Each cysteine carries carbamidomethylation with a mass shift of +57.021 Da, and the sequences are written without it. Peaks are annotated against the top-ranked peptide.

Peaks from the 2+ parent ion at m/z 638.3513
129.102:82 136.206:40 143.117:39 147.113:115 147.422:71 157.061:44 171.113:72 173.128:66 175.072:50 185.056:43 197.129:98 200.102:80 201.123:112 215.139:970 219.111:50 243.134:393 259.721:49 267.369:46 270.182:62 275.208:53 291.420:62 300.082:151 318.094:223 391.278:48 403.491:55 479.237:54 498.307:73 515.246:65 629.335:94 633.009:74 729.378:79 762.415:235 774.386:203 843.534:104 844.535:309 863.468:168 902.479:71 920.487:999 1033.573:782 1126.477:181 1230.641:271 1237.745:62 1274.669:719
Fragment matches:
* 920.487 = y8
* 215.139 = a2
* 1033.573 = y9
* 243.134 = b2
* 762.415 = y6
* 863.468 = y7
* 147.113 = y1
* 129.102 = y1-H2O
* 498.307 = y4
* 171.113 = int(LG)
* 902.479 = y8-H2O
* 143.117 = int(LG-CO)
Sequence: EILGTTYTHIK
Posterior probability: 99%
Lower-ranked matches: none found
Elemental formula: C58H94N14O18
Calculated mass: 1274.6871 Da
Matched intensity: 52%
Protein: Caprin homolog (LOC113508429, A0A7E5X247)
Position in protein: 197-207
Organism: Trichoplusia ni

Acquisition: Species listed for the study: Spodoptera frugiperda and Trichoplusia ni. Sample details: strain: High Five; material: cells; extract: tryptic peptides, high pH reversed-phase prefractionated; method: MaxQuant Andromeda peak list, HCD FTMS. Proteolysis was carried out with trypsin. Charge deconvolution was applied to those fragments whose charge was readable.